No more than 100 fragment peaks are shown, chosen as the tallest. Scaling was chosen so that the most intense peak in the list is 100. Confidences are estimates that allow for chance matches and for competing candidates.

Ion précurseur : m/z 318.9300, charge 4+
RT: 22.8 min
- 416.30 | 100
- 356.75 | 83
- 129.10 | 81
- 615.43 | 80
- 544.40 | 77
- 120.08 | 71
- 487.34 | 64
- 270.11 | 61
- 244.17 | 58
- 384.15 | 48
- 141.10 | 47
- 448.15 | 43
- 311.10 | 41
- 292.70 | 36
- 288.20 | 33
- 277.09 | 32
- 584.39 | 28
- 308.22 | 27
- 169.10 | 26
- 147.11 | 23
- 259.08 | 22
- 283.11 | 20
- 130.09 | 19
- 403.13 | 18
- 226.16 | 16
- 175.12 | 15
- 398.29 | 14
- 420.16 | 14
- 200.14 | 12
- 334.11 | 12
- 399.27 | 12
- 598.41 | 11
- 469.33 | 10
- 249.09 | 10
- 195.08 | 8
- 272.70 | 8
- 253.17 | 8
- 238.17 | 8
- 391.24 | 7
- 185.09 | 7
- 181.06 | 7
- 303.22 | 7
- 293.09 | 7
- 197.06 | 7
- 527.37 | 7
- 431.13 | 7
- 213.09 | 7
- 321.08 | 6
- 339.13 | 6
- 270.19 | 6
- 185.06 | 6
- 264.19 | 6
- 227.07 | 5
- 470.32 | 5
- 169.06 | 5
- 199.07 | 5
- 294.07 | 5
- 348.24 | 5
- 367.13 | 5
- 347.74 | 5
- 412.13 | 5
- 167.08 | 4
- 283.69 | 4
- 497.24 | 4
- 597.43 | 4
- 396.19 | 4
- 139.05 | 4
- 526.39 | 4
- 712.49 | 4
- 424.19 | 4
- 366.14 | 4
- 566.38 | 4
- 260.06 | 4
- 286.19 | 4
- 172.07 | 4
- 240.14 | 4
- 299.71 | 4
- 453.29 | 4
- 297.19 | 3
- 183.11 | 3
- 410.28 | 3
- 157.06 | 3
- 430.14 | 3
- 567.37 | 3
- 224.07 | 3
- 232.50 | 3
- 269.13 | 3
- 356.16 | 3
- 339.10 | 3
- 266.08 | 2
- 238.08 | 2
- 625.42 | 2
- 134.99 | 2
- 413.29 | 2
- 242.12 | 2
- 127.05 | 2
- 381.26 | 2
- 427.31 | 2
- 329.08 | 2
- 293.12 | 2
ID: M(+15.99)EGNLPAKLRK (prob. 90%)
Chemical formula: C54H97N17O16S | Precursor mass error: -8.7 ppm | Protein: G protein-activated inward rectifier potassium channel 1 (KCNJ3, P48549) | Protein positions: 484-494 | Taxon: Homo sapiens | Residues the ladder does not order: M1-E2
Ions assigned:
147.11,y1+ +K
303.22,y2+ +R
416.30,y3+ +L
544.40,y4+ +K
272.70,y4++
615.43,y5+ +A
308.22,y5++
712.49,y6+ +P
356.75,y6++
238.17,y6+++
413.29,y7++ +L
277.09,b2+ +M(+15.99)E
334.11,b3+ +G
448.15,b4+ +N
129.10,y1-H2O+
130.09,y1-NH3+
286.19,y2-NH3+
398.29,y3-H2O+
399.27,y3-NH3+
200.14,y3-NH3++
526.39,y4-H2O+
527.37,y4-NH3+
264.19,y4-NH3++
598.41,y5-NH3+
299.71,y5-NH3++
213.09,b2-CH4SO+
259.08,b2-H2O+
270.11,b3-CH4SO+
384.15,b4-CH4SO+
430.14,b4-H2O+
431.13,b4-NH3+
497.24,b5-CH4SO+
249.09,a2+
420.16,a4+
141.10,internal-PA-CO
169.10,internal-PA
172.07,internal-GN
270.19,internal-LR
297.19,internal-PAK
410.28,internal-LPAK
469.33,internal-AKLR
566.38,internal-PAKLR

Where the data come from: The sample comes from Homo sapiens. Digestion protease: trypsin. Fragmentation was done with HCD.